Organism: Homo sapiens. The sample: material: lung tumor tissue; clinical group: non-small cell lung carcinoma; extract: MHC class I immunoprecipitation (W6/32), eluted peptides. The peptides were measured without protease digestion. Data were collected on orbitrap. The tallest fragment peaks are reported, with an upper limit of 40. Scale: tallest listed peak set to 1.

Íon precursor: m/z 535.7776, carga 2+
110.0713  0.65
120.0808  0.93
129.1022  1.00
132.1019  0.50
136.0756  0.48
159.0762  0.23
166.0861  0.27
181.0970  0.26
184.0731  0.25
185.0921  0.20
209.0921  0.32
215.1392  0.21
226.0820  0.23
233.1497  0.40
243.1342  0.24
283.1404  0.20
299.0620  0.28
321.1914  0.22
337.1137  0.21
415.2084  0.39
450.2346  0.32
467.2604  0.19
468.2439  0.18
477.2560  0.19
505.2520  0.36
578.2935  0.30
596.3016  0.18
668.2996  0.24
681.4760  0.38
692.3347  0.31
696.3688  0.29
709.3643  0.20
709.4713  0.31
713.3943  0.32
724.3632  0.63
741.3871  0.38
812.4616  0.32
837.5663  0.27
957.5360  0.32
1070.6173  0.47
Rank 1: QPLEQNQTI (very high)
Mods: none | Chemical formula: C45H75N13O17 | Monoisotopic mass: 1069.5404 Da | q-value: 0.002 | Precursor neutral mass: 1069.541 Da | Stretches of unproven order: Q1-E4, N6-Q7
Peak labels: 132.10 -> y1+, 233.15 -> y2+, 450.23 -> b4-H2O+, 209.09 -> b2-NH3+, 692.33 -> b6-H2O+, 578.29 -> b5-H2O+, 321.19 -> b3-H2O+, 215.14 -> y2-H2O+, 596.30 -> b5+, 468.24 -> b4+